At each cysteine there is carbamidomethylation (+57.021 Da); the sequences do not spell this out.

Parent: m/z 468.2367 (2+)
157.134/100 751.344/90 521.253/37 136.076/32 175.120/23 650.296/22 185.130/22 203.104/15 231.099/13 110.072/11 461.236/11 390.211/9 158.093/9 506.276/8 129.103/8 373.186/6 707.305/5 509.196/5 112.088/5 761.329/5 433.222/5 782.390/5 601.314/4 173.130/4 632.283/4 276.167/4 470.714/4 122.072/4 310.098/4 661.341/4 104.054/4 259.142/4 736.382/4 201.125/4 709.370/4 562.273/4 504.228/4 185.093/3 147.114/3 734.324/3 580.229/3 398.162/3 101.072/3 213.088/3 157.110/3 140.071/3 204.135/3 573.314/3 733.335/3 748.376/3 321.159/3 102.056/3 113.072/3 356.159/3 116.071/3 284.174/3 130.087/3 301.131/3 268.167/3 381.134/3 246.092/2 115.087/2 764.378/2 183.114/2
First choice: AITEMNTR
Match probability: 99%
Also possible: none close
PTMs: none | Elemental formula: C37H66N12O14S | Calculated mass: 934.4542 Da | Share of listed intensity explained: 67%
Fragment annotation:
m/z 175.120: y(1)
m/z 276.167: y(2)
m/z 390.211: y(3)
m/z 521.253: y(4)
m/z 650.296: y(5)
m/z 751.344: y(6)
m/z 185.130: b(2)
m/z 157.110: y(1)-H2O
m/z 158.093: y(1)-NH3
m/z 259.142: y(2)-NH3
m/z 373.186: y(3)-NH3
m/z 504.228: y(4)-NH3
m/z 632.283: y(5)-H2O
m/z 733.335: y(6)-H2O
m/z 734.324: y(6)-NH3
m/z 268.167: b(3)-H2O
m/z 157.134: a(2)
m/z 203.104: internal-TE-CO
m/z 213.088: internal-TE-H2O
m/z 231.099: internal-TE
m/z 246.092: internal-MN
m/z 102.056: Imm-E
m/z 104.054: Imm-M
m/z 112.088: Imm-R-NH3

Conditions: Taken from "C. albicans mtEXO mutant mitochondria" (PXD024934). The sample derives from Candida albicans. Experimental condition: material: isolated mitochondria; extract: FASP trypsin digest. Digestion: trypsin. The measurements used LTQ Orbitrap Elite as the mass spectrometer and HCD for fragmentation.